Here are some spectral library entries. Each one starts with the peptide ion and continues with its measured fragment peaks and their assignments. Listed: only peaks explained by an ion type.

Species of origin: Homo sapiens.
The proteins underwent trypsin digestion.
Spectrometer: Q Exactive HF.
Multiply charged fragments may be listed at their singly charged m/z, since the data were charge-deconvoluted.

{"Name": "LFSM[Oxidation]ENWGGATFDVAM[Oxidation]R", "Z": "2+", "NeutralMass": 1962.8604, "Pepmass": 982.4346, "msms": [[175.118,14,"y1"],[230.112,3,"internal GAT"],[233.165,14,"a2"],[258.156,4,"y2-CH4SO"],[261.160,9,"b2"],[322.153,6,"y2"],[329.193,11,"y3-CH4SO"],[330.179,8,"b3-H2O"],[348.190,9,"b3"],[364.115,10,"internal SM[Oxidation]E"],[382.143,3,"internal FSM[Oxidation]"],[391.124,9,"internal M[Oxidation]EN"],[393.190,15,"y3"],[428.261,23,"y4-CH4SO"],[477.212,5,"b4-H2O"],[478.157,5,"internal SM[Oxidation]EN"],[492.259,15,"y4"],[495.225,3,"b4"],[511.184,6,"internal FSM[Oxidation]E"],[543.284,4,"y5-CH4SO"],[560.274,3,"b5-CH4SO"],[596.269,3,"a5"],[607.287,8,"y5"],[624.269,4,"b5"],[674.315,4,"b6-CH4SO"],[690.352,7,"y6-CH4SO"],[720.292,4,"b6-H2O"],[721.281,3,"b6-NH3"],[738.304,3,"b6"],[754.347,6,"y6"],[791.402,17,"y7-CH4SO"],[855.404,11,"y7"],[919.462,24,"y9-CH4SO"],[924.402,2,"b7"],[926.428,5,"y8"],[976.480,100,"y10-CH4SO"],[1040.479,58,"y10"],[1162.561,43,"y11-CH4SO"],[1226.554,19,"y11"],[1276.607,18,"y12-CH4SO"],[1340.607,7,"y12"],[1405.639,13,"y13-CH4SO"],[1469.622,4,"y13"]]}
Match probability: 0.99